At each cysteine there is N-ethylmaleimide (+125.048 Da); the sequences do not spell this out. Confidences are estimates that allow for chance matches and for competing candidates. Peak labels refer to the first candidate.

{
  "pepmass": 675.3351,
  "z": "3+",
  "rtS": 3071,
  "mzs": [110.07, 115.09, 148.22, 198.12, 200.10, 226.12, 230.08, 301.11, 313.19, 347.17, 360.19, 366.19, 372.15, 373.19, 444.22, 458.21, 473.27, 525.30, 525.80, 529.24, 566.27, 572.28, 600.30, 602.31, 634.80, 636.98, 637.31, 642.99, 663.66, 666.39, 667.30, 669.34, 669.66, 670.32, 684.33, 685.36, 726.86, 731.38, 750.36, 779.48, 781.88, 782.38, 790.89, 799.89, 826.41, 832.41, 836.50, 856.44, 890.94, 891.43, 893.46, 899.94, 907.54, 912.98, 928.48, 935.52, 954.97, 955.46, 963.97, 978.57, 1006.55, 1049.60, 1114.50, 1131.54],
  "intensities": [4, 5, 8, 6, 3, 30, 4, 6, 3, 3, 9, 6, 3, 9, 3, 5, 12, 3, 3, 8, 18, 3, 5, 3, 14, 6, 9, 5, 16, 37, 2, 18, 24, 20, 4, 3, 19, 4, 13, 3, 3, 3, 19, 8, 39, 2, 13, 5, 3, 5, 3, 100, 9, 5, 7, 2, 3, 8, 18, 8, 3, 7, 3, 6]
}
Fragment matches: 731.38 -> y6; 366.19 -> y6++; 1131.54 -> y10; 566.27 -> y10++; 634.80 -> y11++ +H; 670.32 -> y12++ +A; 726.86 -> y13++ +L; 790.89 -> y14++ +Q; 826.41 -> y15++ +A; 899.94 -> y16++ +F; 600.30 -> y16+++; 963.97 -> y17++ +Q; 642.99 -> y17+++; 226.12 -> b2 +PQ; 373.19 -> b3 +F; 444.22 -> b4 +A; 572.28 -> b5 +Q; 685.36 -> b6 +L; 893.46 -> b8 +AH; 1114.50 -> y10-NH3; 781.88 -> y14-H2O++; 782.38 -> y14-NH3++; 890.94 -> y16-H2O++; 891.43 -> y16-NH3++; 954.97 -> y17-H2O++; 955.46 -> y17-NH3++; 198.12 -> a2; 669.66 -> precursor-NH3+++; 200.10 -> int. AQ; 313.19 -> int. AQL; 347.17 -> int. QFA; 110.07 -> immonium H
Rank 1: PQFAQLAHPSTDSSERPR - almost certain, 99%
Precursor error: -1.8 ppm
Matched intensity: 62%
Bonds covered: 9 of 17
Measured neutral mass: 2022.983 Da
Order taken from the database: P9-D12, S13-R18

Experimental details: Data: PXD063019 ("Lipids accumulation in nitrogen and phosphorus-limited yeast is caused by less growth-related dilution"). The study's record names Yarrowia lipolytica and Rhodotorula toruloides. Conditions of this sample: strain: IFO0880; material: cells; method: label-free data-dependent acquisition, Orbitrap Fusion Lumos. Digested with trypsin. Fragmentation was done with HCD.